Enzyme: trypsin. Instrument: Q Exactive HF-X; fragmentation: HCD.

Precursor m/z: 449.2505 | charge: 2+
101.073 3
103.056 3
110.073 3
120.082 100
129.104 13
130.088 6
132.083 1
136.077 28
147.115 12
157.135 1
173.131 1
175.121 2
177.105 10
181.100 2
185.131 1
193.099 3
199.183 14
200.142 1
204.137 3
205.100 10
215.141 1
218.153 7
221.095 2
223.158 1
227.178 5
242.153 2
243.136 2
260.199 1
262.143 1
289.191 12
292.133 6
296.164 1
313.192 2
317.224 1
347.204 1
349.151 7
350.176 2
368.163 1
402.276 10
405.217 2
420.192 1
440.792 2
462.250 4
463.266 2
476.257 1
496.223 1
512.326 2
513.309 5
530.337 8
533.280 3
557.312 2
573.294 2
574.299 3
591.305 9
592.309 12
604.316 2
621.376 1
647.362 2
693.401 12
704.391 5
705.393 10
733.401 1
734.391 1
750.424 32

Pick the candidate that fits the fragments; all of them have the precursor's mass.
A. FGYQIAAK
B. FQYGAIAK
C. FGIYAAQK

Final answer: A, FGYQIAAK. The matched b and y ions number 11 for A, 5 for B and 5 for C.

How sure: 0.99
Labelled peaks:
- y1+, 147.115
- y2+, 218.153
- y3+, 289.191
- y4+, 402.276
- y5+, 530.337
- y6+, 693.401
- y6++, 347.204
- y7+, 750.424
- b2+, 205.100
- b3+, 368.163
- b4+, 496.223
- y1-H2O+, 129.104
- y1-NH3+, 130.088
- y2-H2O+, 200.142
- y5-NH3+, 513.309
- y7-NH3+, 733.401
- b5-H2O+, 591.305
- a2+, 177.105
- IA-CO internal, 157.135
- IA internal, 185.131
- GY-CO internal, 193.099
- GY internal, 221.095
- QI internal, 242.153
- YQ internal, 292.133
- QIA internal, 313.192
- YQI internal, 405.217
- YQIA internal, 476.257
- imm Q, 101.073
- imm F, 120.082
- imm Y, 136.077